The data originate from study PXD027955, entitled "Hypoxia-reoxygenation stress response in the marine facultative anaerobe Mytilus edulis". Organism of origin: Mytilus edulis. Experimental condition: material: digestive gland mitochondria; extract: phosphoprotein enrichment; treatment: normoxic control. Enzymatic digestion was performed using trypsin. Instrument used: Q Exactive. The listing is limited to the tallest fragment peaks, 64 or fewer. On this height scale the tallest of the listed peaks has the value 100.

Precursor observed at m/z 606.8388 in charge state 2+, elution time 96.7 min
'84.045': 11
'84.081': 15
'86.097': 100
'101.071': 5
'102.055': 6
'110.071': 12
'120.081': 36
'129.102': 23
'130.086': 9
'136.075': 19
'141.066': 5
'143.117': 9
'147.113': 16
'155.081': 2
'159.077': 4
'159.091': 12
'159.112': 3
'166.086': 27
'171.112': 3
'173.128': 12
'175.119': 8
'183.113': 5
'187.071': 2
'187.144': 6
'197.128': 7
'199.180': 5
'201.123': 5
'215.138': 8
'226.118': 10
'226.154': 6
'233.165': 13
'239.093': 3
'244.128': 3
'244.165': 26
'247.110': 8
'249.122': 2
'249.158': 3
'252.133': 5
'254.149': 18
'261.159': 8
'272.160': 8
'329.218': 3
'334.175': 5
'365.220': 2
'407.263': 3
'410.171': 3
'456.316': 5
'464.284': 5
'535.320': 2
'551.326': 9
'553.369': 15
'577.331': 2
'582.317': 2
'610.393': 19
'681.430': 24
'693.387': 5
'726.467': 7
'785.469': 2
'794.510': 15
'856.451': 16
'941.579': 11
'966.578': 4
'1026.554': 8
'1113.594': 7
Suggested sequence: VM(ox)YLLGYIPK
Confidence: almost certain, 99%
Mods: oxidation on M2; Intensity explained: 37%; Bond coverage: 6 of 9; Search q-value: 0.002; Precursor neutral mass: 1211.663 Da
Peak annotations:
84.08,immonium K-NH3
86.10,immonium L/I
129.10,y1-H2O
130.09,y1-NH3
136.08,immonium Y
147.11,y1
183.11,b2-CH4SO
226.15,y2-H2O
244.17,y2
247.11,b2
334.18,int LGY
410.17,b3
577.33,y5
1113.59,y9
Probably co-isolated: GTIFLAGPPLVK/2 at m/z 606.87, with b2 159.08, b3 272.16, y4 456.32, y5 553.37, y6 610.39, y7 681.43, y8 794.51, y9 941.58